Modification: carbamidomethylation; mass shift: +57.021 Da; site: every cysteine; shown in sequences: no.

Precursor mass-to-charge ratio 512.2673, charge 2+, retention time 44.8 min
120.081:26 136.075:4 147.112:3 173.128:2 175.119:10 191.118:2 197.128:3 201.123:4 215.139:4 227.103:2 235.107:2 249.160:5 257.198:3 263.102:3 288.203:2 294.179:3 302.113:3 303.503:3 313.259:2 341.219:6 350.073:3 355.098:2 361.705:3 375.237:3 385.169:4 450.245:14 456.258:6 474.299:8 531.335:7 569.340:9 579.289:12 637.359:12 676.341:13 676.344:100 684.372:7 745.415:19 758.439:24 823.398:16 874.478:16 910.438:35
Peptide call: LSFPEFQR (confidence 99%)
Share of listed intensity explained: 29%; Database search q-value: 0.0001; Source protein: EF-hand domain-containing protein (CHLRE_03g200050v5, A8IXR0); Location: 55-62; Species: Chlamydomonas reinhardtii; Order not shown by the fragments: F6-Q7
Fragment annotation:
120.081 26 imm. F
136.075 4 unknown
147.112 3 unknown
173.128 2 a2
175.119 10 y1
191.118 2 unknown
197.128 3 unknown
201.123 4 b2
215.139 4 unknown
227.103 2 unknown
235.107 2 unknown
249.160 5 unknown
257.198 3 unknown
263.102 3 unknown
288.203 2 unknown
294.179 3 unknown
302.113 3 unknown
303.503 3 unknown
313.259 2 unknown
341.219 6 unknown
350.073 3 unknown
355.098 2 unknown
361.705 3 unknown
375.237 3 unknown
385.169 4 unknown
450.245 14 y3
456.258 6 unknown
474.299 8 unknown
531.335 7 unknown
569.340 9 unknown
579.289 12 y4
637.359 12 unknown
676.341 13 y5
676.344 100 unknown
684.372 7 unknown
745.415 19 unknown
758.439 24 unknown
823.398 16 unknown
874.478 16 unknown
910.438 35 y7

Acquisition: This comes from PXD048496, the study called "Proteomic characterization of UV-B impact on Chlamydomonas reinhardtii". The analysed material came from Chlamydomonas reinhardtii. The sample: material: cells, membrane-enriched pellet; treatment: control (UV-B blocked); time: 16 h; medium: High Salt Medium. Protease for the digest: trypsin. For these measurements the instrument was Q Exactive HF.